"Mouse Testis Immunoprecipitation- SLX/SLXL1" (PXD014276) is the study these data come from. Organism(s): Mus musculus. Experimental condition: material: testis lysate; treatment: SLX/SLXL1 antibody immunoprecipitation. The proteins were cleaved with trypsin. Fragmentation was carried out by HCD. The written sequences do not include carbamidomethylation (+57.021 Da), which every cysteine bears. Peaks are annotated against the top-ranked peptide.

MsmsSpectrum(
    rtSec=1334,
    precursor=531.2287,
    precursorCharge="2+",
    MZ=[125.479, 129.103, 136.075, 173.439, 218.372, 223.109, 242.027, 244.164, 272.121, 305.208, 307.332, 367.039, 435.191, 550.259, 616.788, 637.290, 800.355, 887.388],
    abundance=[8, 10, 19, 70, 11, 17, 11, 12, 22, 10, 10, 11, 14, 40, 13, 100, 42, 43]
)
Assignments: 550.259 y6, 637.290 y7, 800.355 y8, 887.388 y9, 435.191 y9-H2O++, 136.075 imm. Y
Ranking:
1) SSSYSGSGSSR, probability 90%
Molecular formula: C40H64N14O20; Calculated monoisotopic mass: 1060.4421 Da; Cleavages seen: 4 of 10; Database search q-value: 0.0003; Observed mass: 1060.443 Da